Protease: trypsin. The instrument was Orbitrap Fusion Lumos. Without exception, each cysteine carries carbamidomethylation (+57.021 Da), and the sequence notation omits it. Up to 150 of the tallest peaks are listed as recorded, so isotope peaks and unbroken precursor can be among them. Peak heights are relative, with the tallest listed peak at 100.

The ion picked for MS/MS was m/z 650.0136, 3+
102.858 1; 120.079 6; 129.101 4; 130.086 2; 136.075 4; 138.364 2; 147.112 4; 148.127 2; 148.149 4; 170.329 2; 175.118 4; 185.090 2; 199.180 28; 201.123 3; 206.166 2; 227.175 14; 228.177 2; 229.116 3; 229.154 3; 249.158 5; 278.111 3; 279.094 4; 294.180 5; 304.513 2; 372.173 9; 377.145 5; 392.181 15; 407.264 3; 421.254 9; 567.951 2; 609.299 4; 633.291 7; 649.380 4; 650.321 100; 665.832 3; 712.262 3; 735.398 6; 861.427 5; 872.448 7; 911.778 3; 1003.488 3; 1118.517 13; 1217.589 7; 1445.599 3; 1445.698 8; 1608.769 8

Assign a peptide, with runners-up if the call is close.
LIIYDIVDMHAAADIFK [firm, 99%]

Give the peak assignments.
199.180 = a2, 392.181 = IYD internal, 227.175 = b2, 1118.517 = y10, 1445.698 = y13, 1608.769 = y14, 872.448 = y8, 1217.589 = y11, 735.398 = y7, 120.079 = imm. F, 294.180 = y2, 861.427 = y15^2+, 136.075 = imm. Y, 609.299 = y11^2+, 129.101 = y1-18, 147.112 = y1, 279.094 = YD internal, 201.123 = DI-28 internal, 229.116 = DI internal, 665.832 = y12^2+, 1003.488 = y9, 407.264 = y3, 228.177 = b2 13C, 130.086 = y1-17

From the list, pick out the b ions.
b2.